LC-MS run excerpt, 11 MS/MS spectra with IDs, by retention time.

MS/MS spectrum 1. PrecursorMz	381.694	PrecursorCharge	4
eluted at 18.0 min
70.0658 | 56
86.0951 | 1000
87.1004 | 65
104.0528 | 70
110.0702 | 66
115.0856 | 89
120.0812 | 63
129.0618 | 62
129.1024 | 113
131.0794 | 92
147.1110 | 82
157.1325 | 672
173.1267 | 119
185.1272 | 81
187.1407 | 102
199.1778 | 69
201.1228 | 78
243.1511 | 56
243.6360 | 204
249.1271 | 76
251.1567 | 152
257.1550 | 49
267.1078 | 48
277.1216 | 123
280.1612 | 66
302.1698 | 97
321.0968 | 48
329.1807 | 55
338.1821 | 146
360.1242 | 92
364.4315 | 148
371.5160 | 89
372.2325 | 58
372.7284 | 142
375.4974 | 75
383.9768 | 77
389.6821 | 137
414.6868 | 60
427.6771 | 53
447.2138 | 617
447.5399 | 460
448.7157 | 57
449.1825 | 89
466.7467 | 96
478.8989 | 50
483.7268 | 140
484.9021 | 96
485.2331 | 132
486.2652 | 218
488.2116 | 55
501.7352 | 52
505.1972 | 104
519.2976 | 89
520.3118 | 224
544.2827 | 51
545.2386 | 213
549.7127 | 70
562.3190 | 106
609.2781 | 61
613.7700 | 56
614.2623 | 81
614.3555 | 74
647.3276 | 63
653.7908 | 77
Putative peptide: ALLHSSHMYHEAK (prob. 0.90)
Molecular formula: C67H102N20O19S | Bond coverage: 9 of 12 | Protein match: Dihydrolipoyl dehydrogenase (L484_026150, W9R882) | Measured neutral mass: 1522.747 Da
Assignments: 86.0951: imm(L/I) | 104.0528: imm(M) | 110.0702: imm(H) | 129.1024: y1-H2O | 147.1110: y1 | 157.1325: a2 | 185.1272: b2 | 201.1228: y2-NH3 | 267.1078: int HE | 329.1807: y3-H2O | 338.1821: int LHS | 389.6821: y6++ | 447.2138: y11+++ | 484.9021: y12+++ | 485.2331: y12+++ isotope | 501.7352: y8++ | 545.2386: y9++ | 613.7700: y10++ | 647.3276: y5 | 653.7908: b11++

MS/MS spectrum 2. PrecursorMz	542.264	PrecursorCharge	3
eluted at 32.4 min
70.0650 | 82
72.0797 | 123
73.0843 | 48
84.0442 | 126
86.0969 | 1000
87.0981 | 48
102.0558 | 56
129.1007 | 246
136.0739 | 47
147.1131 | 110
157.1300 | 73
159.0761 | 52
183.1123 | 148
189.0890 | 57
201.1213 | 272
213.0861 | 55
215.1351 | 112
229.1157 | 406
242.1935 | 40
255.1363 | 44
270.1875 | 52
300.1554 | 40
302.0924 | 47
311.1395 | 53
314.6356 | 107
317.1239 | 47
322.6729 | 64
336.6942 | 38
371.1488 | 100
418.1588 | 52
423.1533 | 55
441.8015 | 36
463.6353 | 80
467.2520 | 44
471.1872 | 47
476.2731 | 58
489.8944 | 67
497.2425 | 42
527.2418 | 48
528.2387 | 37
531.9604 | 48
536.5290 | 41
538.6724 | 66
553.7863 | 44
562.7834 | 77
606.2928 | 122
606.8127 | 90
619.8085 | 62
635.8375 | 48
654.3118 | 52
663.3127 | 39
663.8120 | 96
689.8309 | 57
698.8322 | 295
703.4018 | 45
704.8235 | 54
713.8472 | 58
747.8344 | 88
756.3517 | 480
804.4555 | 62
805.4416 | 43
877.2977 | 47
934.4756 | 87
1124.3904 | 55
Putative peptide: LDADNYETDAELKK (prob. 0.99)
Molecular formula: C69H109N17O28 | Bond coverage: 7 of 13 | Protein match: Acireductone dioxygenase (L484_013321, W9SLZ2) | Measured neutral mass: 1623.770 Da
Assignments: 84.0442: imm(E-H2O) | 86.0969: imm(L/I) | 102.0558: imm(E) | 136.0739: imm(Y) | 147.1131: y1 | 201.1213: a2 | 229.1157: b2 | 300.1554: b3 | 467.2520: y8++ | 654.3118: y11-H2O++ | 663.3127: y11++ | 689.8309: y12-H2O++ | 698.8322: y12++ | 703.4018: y6 | 747.8344: y13-NH3++ | 756.3517: y13++ | 804.4555: y7

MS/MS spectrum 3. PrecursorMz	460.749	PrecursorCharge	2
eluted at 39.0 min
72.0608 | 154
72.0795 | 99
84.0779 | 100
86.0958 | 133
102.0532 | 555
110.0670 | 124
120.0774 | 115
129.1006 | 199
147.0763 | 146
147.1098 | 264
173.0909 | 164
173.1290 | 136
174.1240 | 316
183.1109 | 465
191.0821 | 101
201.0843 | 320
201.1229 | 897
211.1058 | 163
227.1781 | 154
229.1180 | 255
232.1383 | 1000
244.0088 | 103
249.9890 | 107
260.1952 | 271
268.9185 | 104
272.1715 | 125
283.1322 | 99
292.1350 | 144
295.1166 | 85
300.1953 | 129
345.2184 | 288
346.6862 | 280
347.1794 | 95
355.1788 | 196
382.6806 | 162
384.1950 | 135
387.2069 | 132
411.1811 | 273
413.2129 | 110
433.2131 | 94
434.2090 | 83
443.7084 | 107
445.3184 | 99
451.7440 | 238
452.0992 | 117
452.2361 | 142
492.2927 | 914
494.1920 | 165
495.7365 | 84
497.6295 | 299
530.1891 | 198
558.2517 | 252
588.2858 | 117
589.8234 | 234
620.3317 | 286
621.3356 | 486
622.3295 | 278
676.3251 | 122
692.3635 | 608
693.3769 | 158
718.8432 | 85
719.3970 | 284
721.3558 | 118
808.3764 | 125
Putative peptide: EVAEFIGR (prob. 0.99)
Molecular formula: C41H65N11O13 | Bond coverage: 5 of 7 | Protein match: Glutamate--glyoxylate aminotransferase 2 (L484_027698, W9RCI8) | Measured neutral mass: 919.483 Da
Assignments: 72.0795: imm(V) | 86.0958: imm(L/I) | 102.0532: a1 | 120.0774: imm(F) | 173.0909: int AE-CO | 201.0843: int AE | 201.1229: a2 | 211.1058: b2-H2O | 229.1180: b2 | 232.1383: y2 | 345.2184: y3 | 346.6862: y6++ | 411.1811: b4-H2O | 451.7440: parent-H2O++ | 452.2361: parent-NH3++ | 492.2927: y4 | 558.2517: b5-H2O | 621.3356: y5 | 692.3635: y6

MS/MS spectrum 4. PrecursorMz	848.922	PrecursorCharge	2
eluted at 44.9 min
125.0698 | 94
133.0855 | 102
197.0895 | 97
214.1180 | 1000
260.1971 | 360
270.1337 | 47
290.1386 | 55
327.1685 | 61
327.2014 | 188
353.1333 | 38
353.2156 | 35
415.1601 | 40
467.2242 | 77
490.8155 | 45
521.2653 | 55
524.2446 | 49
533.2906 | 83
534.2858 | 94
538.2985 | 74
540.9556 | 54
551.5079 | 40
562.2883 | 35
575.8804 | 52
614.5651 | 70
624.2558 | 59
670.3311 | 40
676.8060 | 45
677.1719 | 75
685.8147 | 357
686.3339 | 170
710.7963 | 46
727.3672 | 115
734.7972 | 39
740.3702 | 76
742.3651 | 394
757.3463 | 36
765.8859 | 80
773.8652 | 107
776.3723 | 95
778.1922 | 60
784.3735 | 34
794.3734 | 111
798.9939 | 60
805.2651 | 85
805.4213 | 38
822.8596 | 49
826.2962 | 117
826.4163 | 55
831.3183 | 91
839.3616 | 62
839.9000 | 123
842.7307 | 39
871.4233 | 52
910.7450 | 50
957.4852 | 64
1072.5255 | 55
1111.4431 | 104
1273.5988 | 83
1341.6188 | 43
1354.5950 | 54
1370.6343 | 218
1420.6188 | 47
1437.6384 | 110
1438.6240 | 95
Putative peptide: VNLPNSDMVGHTGDIK (prob. 0.99)
Molecular formula: C71H117N21O25S | Bond coverage: 9 of 15 | Protein match: 2,3-bisphosphoglycerate-independent phosphoglycerate mutase (L484_022764, W9SCE4) | Measured neutral mass: 1695.829 Da
Assignments: 197.0895: b2-NH3 | 214.1180: b2 | 260.1971: y2 | 327.2014: b3 | 521.2653: b5-NH3 | 533.2906: y5 | 538.2985: b5 | 676.8060: y13-H2O++ | 685.8147: y13++ | 727.3672: y7 | 740.3702: b7 | 742.3651: y14++ | 839.9000: parent-H2O++ | 957.4852: y9 | 1072.5255: y10 | 1273.5988: y12 | 1370.6343: y13 | 1420.6188: b14-NH3 | 1437.6384: b14

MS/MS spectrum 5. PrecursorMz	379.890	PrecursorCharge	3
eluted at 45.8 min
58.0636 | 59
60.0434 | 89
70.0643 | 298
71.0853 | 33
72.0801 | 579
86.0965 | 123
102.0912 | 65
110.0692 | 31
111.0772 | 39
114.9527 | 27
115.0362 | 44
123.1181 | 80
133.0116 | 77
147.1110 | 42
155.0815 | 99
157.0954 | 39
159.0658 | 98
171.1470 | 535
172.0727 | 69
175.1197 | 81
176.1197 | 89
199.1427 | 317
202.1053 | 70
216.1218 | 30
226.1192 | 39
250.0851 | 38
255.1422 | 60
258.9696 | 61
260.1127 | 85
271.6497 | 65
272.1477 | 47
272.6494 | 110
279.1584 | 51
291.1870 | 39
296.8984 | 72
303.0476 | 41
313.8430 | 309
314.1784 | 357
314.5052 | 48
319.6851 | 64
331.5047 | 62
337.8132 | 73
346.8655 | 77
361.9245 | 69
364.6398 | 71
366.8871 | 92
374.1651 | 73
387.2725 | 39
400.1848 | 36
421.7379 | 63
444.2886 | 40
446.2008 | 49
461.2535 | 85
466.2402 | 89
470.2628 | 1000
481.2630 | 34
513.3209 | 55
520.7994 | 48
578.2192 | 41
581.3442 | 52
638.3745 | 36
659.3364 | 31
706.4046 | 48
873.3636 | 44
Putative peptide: VVPGFGHGVLR (prob. 0.99)
Molecular formula: C53H84N16O12 | Bond coverage: 8 of 10 | Protein match: Citrate synthase (L484_016835, W9QEE8) | Measured neutral mass: 1136.648 Da
Assignments: 70.0643: imm(P) | 72.0801: imm(V) | 86.0965: imm(L/I) | 110.0692: imm(H) | 155.0815: int PG | 171.1470: a2 | 175.1197: y1 | 199.1427: b2 | 313.8430: y9+++ | 314.1784: y9+++ isotope | 319.6851: y6++ | 346.8655: y10+++ | 387.2725: y3 | 421.7379: y8++ | 444.2886: y4 | 470.2628: y9++ | 581.3442: y5 | 638.3745: y6

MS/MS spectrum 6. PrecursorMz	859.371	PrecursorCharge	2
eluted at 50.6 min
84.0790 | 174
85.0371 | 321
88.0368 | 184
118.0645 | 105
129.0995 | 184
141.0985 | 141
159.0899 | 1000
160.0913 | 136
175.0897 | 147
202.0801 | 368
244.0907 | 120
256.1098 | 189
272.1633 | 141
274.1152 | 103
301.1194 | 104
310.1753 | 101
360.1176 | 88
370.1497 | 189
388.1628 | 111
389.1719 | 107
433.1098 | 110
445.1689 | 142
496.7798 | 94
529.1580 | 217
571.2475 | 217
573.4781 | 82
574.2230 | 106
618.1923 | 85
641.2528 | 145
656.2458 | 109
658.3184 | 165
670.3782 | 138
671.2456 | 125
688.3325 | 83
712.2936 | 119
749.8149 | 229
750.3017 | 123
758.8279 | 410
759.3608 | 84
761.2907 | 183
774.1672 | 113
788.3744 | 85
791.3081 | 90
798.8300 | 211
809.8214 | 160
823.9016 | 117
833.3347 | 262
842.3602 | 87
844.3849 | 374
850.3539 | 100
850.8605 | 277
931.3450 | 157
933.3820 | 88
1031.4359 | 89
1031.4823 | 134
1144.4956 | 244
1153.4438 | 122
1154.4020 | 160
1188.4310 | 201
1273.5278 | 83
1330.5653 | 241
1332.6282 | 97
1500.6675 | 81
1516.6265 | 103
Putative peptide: NSWGENWGEQGYYK (prob. 0.99)
Molecular formula: C78H100N20O25 | Bond coverage: 7 of 13 | Protein match: Cysteine proteinase 15A (L484_019413, W9S1N3) | Measured neutral mass: 1716.727 Da
Assignments: 84.0790: imm(K-NH3) | 159.0899: imm(W) | 160.0913: imm(W) isotope | 202.0801: b2 | 244.0907: int EN | 274.1152: int SW | 310.1753: y2 | 370.1497: b3-H2O | 388.1628: b3 | 574.2230: b5 | 658.3184: y5 | 671.2456: b6-NH3 | 749.8149: y12-H2O++ | 750.3017: y12-NH3++ | 758.8279: y12++ | 844.3849: y7 | 850.3539: parent-H2O++ | 850.8605: parent-NH3++ | 1144.4956: y9 | 1273.5278: y10 | 1330.5653: y11 | 1516.6265: y12

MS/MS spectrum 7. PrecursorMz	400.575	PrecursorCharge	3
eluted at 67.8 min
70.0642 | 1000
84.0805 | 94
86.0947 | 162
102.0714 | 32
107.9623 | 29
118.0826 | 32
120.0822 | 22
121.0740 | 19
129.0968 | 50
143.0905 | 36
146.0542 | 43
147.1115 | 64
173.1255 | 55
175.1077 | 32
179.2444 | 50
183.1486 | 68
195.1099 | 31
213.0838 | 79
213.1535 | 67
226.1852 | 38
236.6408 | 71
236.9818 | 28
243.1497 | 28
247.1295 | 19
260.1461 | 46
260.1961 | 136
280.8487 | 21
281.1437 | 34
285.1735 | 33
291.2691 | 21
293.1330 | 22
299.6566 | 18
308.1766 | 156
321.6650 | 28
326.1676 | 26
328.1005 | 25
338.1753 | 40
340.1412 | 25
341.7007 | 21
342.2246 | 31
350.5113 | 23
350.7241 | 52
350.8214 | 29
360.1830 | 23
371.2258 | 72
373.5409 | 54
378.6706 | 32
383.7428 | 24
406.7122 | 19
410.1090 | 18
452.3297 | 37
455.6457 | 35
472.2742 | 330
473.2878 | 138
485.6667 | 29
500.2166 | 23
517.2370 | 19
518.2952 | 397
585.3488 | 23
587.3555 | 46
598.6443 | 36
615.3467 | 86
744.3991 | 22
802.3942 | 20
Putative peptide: KIEFPLPDIK (prob. 0.95)
Molecular formula: C58H94N12O15 | Bond coverage: 6 of 9 | Measured neutral mass: 1198.703 Da
Assignments: 70.0642: imm(P) | 84.0805: imm(K-NH3) | 86.0947: imm(L/I) | 120.0822: imm(F) | 147.1115: y1 | 213.0838: int PD | 236.6408: y4++ | 260.1961: y2 | 308.1766: b5++ | 326.1676: int LPD | 371.2258: b3 | 472.2742: y4 | 518.2952: b4 | 587.3555: a5 | 615.3467: b5

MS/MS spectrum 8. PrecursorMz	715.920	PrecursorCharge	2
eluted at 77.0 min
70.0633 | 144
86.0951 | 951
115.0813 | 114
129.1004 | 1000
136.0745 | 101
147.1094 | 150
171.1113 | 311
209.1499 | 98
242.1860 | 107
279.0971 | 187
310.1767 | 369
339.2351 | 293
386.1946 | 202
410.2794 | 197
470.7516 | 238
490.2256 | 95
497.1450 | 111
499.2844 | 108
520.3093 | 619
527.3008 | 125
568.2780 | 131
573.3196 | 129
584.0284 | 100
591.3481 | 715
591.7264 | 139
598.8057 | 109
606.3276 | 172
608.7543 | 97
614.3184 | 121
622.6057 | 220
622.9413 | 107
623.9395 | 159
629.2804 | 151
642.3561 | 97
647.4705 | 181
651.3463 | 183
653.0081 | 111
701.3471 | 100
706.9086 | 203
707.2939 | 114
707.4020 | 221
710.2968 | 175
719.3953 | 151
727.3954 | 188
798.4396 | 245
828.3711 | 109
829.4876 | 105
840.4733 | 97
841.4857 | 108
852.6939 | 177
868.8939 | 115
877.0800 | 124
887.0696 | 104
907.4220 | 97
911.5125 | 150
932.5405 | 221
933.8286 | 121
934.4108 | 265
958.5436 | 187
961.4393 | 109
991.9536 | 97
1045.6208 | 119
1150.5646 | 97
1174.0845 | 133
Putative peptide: LGSQLDIIAPIKY (prob. 0.99)
Molecular formula: C67H111N15O19 | Bond coverage: 8 of 12 | Protein match: 60S ribosomal protein L13a-4 (L484_021592, W9RXW8) | Measured neutral mass: 1429.825 Da
Assignments: 70.0633: imm(P) | 86.0951: imm(L/I) | 136.0745: imm(Y) | 171.1113: b2 | 310.1767: y2 | 339.2351: int PIK | 499.2844: b5 | 520.3093: y4 | 591.3481: y5 | 614.3184: b6 | 706.9086: parent-H2O++ | 707.4020: parent-NH3++ | 727.3954: b7 | 840.4733: b8 | 911.5125: b9 | 932.5405: y8 | 1045.6208: y9

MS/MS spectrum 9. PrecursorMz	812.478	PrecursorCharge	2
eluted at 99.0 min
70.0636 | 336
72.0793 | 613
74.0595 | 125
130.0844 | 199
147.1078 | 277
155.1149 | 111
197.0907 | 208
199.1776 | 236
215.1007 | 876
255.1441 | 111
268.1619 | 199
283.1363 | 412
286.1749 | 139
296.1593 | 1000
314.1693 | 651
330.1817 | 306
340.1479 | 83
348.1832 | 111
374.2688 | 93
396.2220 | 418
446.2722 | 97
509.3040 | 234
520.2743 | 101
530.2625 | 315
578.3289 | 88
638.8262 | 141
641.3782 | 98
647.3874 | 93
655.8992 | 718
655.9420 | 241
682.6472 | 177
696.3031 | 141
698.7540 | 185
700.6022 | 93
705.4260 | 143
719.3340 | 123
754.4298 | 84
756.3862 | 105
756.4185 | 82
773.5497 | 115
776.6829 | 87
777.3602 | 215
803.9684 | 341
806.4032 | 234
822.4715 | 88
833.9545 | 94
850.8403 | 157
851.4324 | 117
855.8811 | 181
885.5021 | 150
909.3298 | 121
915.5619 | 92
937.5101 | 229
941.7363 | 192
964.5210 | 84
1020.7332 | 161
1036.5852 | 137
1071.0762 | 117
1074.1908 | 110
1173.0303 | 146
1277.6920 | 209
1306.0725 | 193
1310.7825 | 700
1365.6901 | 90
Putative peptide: [+42.0106]-ATVPGQLIWEIVKK (prob. 0.90)
Molecular formula: C77H126N18O20 | Bond coverage: 5 of 13 | Measured neutral mass: 1622.941 Da
Assignments: 70.0636: imm(P) | 72.0793: imm(V) | 74.0595: imm(T) | 130.0844: y1-NH3 | 197.0907: b2-H2O | 215.1007: b2 | 283.1363: int PGQ | 286.1749: a3 | 296.1593: b3-H2O | 314.1693: b3 | 374.2688: y3 | 396.2220: int PGQL | 509.3040: int PGQLI | 647.3874: y11-NH3++ | 655.8992: y11++ | 705.4260: y12++ | 803.9684: parent-NH3++ | 822.4715: b8 | 915.5619: y7 | 1310.7825: y11

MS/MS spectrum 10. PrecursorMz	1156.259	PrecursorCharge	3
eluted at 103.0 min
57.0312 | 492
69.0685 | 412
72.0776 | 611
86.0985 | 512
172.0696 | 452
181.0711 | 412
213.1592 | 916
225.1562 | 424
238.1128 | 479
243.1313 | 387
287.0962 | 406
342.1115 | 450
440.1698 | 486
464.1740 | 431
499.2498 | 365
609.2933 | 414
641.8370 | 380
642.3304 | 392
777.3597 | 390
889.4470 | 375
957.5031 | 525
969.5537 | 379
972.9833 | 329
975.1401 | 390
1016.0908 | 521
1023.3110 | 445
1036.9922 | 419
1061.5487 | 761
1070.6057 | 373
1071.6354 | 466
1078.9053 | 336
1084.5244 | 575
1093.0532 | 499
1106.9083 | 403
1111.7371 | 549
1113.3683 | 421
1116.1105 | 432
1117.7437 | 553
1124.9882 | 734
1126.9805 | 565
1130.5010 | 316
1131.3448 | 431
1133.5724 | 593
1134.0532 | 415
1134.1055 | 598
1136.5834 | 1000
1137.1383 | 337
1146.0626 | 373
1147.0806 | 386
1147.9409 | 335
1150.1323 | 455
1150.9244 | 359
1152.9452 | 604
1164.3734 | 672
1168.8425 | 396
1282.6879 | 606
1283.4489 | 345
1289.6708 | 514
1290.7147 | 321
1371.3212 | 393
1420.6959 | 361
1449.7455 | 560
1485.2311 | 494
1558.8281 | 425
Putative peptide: IVNGDAGYVLEDVPHLTDYIPDLPTYPNPLR (prob. 0.90)
Molecular formula: C159H240N38O49 | Bond coverage: 8 of 30 | Protein match: ATP-dependent 6-phosphofructokinase (PFK, W9RMC9) | Measured neutral mass: 3465.755 Da
Assignments: 86.0985: imm(L/I) | 213.1592: b2 | 499.2498: b5 | 609.2933: b7-H2O | 641.8370: y11++ | 889.4470: b9 | 957.5031: y8 | 1061.5487: y18++ | 1070.6057: y9 | 1084.5244: b20-NH3++ | 1093.0532: b20++ | 1282.6879: y11 | 1289.6708: y22++ | 1558.8281: y13

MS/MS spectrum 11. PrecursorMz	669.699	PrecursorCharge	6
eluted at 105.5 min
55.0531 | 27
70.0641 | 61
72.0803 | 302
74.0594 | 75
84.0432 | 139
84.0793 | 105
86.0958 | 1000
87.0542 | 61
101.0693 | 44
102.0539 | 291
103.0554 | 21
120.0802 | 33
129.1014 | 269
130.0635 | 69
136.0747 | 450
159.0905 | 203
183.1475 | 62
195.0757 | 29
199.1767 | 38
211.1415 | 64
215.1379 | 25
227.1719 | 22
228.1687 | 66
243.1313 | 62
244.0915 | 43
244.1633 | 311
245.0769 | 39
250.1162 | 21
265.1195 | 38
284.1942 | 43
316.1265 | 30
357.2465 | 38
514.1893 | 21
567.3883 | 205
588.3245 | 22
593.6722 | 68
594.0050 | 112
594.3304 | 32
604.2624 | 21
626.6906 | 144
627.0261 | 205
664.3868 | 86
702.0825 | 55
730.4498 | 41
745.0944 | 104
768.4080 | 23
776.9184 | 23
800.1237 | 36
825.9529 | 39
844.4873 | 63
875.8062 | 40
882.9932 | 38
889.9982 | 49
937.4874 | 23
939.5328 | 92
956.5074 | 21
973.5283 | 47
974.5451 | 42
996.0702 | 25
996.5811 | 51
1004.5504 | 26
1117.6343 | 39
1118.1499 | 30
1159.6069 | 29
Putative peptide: KVPVLVHHDKPLAESQVILEYIDETWENYPILPK (prob. 0.90)
Molecular formula: C188H290N44O53 | Bond coverage: 14 of 33 | Measured neutral mass: 4012.150 Da
Assignments: 70.0641: imm(P) | 72.0803: imm(V) | 74.0594: y1++ | 84.0432: imm(E-H2O) | 84.0793: imm(K-NH3) | 86.0958: imm(L/I) | 87.0542: imm(N) | 101.0693: imm(Q) | 102.0539: imm(E) | 129.1014: y1-H2O | 136.0747: imm(Y) | 159.0905: imm(W) | 211.1415: b2-NH3 | 215.1379: int LE-CO | 228.1687: b2 | 243.1313: int LE | 244.0915: int EN | 244.1633: y2 | 245.0769: int DE | 284.1942: y5++ | 316.1265: int WE | 357.2465: y3 | 567.3883: y5 | 593.6722: b16+++ | 594.0050: b16+++ isotope | 626.6906: b17+++ | 627.0261: b17+++ isotope | 664.3868: b18+++ | 702.0825: b19+++ | 730.4498: y6 | 745.0944: b20+++ | 844.4873: y7 | 889.9982: b16++ | 939.5328: b17++ | 956.5074: y8-NH3 | 973.5283: y8 | 996.0702: b18++ | 1159.6069: y9

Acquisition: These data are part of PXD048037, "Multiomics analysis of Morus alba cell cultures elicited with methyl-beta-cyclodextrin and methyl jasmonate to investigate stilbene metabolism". The material is from Morus alba. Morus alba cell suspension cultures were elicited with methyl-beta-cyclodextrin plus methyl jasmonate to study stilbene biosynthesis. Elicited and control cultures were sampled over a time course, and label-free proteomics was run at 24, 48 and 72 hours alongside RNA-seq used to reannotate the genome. The sample was digested using trypsin. Instrument and fragmentation method: 6550 iFunnel Q-TOF LC/MS, CID.